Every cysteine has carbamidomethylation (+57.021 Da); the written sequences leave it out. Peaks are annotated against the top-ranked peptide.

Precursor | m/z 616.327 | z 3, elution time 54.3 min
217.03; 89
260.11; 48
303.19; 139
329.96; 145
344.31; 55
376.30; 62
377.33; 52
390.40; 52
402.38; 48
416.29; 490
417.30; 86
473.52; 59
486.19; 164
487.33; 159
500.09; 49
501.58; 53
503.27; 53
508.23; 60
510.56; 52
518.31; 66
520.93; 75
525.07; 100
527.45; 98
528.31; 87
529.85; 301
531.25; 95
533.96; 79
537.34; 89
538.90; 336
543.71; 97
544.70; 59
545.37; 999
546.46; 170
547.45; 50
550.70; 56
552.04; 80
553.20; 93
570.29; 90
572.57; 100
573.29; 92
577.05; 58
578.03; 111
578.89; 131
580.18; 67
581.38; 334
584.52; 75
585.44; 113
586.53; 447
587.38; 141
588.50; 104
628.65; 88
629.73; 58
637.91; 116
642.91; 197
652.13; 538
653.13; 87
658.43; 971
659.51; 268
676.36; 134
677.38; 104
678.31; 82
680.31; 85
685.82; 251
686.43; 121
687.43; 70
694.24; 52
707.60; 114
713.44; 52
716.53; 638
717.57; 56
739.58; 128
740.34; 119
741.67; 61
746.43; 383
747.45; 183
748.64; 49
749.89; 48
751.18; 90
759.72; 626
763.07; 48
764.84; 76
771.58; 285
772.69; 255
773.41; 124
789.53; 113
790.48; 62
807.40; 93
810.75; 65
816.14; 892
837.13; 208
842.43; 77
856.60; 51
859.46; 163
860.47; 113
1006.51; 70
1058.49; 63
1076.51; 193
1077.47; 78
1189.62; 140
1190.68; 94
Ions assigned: 217.03: b(2); 303.19: y(2); 329.96: y(5)++; 416.29: y(3); 417.30: y(3) 13C; 486.19: y(8)++; 503.27: b(8)++; 529.85: b(9)-H2O++; 538.90: b(9)++; 545.37: y(4); 546.46: y(4) 13C; 573.29: b(5)-H2O; 586.53: b(10)-H2O++; 642.91: b(11)-H2O++; 652.13: b(11)++; 658.43: y(5); 659.51: y(5) 13C; 685.82: y(11)++; 707.60: b(12)-H2O++; 716.53: b(12)++; 759.72: y(12)++; 771.58: y(6); 816.14: y(13)++; 837.13: b(14)++; 842.43: y(7); 1058.49: b(9)-H2O; 1076.51: b(9); 1077.47: b(9) 13C; 1189.62: b(10); 1190.68: b(10) 13C
Call: SELFNREEALLELQR 99%
Molecular formula: C80H131N23O27
Matched intensity: 58%
Bond coverage: 11 of 14
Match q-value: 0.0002
Source protein: Myosin heavy chain (TCDM_02637, V5DMN4)
Location: 24-38
Protein's organism: Trypanosoma cruzi

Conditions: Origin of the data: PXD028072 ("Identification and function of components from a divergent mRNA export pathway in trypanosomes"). Biological source: Trypanosoma cruzi Dm28c. Proteolysis was carried out with trypsin. Note that the instrument was LTQ Orbitrap XL ETD. Fragments were measured at unit resolution, so match them within 0.5 m/z.